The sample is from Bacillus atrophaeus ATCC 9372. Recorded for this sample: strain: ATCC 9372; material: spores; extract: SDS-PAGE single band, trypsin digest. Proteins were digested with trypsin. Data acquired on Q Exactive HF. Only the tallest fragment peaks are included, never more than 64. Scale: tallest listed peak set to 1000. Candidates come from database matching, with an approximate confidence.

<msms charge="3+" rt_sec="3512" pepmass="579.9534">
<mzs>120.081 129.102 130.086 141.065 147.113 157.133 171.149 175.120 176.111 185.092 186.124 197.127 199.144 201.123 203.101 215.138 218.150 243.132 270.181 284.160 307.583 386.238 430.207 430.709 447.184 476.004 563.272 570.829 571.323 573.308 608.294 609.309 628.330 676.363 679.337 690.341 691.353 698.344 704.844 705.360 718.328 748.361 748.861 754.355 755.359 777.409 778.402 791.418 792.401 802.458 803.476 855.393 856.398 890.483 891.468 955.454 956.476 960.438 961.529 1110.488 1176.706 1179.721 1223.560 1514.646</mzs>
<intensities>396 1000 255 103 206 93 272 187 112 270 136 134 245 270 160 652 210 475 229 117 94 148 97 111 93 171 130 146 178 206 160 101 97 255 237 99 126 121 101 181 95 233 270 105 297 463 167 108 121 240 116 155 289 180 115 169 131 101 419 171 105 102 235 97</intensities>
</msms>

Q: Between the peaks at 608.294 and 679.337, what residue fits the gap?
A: Measured gap 71.043 versus residue mass 71.037: a match to alanine (A).

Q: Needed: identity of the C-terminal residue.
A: That is lysine (K).

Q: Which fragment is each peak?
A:
120.081 F immonium
129.102 y1-18
130.086 y1-17
147.113 y1
201.123 y2-17
215.138 a2
218.150 y2
243.132 b2
386.238 internal SGKL
608.294 y5
679.337 y6
704.844 y13^2
748.361 y14^2
748.861 y14^2 iso1
778.402 y7
960.438 b9
1110.488 y10
1223.560 y11

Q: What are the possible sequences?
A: LESGKLC[+57.0215]GDVAFNEAK
Match confidence: 0.99

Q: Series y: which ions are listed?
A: y1, y2, y5, y6, y7, y10, y11, y13 and y14.

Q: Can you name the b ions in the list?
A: b2 and b9.